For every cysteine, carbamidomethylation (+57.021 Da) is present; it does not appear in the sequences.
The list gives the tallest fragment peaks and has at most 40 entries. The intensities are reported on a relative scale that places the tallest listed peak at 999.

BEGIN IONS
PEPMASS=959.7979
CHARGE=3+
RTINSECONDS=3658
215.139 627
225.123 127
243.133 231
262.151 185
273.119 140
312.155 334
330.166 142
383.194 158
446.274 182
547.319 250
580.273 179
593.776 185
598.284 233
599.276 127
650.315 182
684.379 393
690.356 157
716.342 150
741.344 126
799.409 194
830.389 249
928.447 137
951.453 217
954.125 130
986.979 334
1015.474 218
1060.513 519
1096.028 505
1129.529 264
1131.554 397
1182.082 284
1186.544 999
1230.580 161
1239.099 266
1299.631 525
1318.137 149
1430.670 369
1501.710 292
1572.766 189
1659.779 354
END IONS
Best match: ELSANTAAFAK(+114.04)SAAMLGNSEDHTALSR
Estimated probability: 0.99
Not ruled out: none
PTMs: a diglycine remnant of ubiquitin on K11
Calculated monoisotopic mass: 2876.3723 Da
Backbone bonds with an ion: 23 of 26
Species: Mus musculus
Neutral mass: 2876.372 Da
Order not fixed by the main ion series: E1-L2, A24-L25, S26-R27
Fragment ions:
y2: 262.151
y4: 446.274
y5: 547.319
y6: 684.379
y7: 799.409
y8: 928.447
y9: 1015.474
y10: 1129.529
y11: 1186.544
y11^2: 593.776
y12: 1299.631
y12^2: 650.315
y13: 1430.670
y14: 1501.710
y15: 1572.766
y16: 1659.779
y16^2: 830.389
y17^2: 951.453
y18^2: 986.979
y19^2: 1060.513
y20^2: 1096.028
y21^2: 1131.554
y22^2: 1182.082
y23^2: 1239.099
y25^2: 1318.137
b2: 243.133
b3: 330.166
y23-NH3^2: 1230.580
b2-H2O: 225.123
b3-H2O: 312.155
b4-H2O: 383.194
b6-H2O: 598.284
b6-NH3: 599.276
b8-NH3: 741.344
a2: 215.139
p-NH3^3: 954.125
SAN internal: 273.119

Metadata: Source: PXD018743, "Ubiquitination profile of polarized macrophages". Taxon: Mus musculus. Sample details: material: macrophages; treatment: vehicle (PBS); extract: K-ε-GG ubiquitin remnant peptide enrichment. Protein digestion was performed with trypsin. The peptide ions were fragmented by HCD; the mass spectrometer was Q Exactive.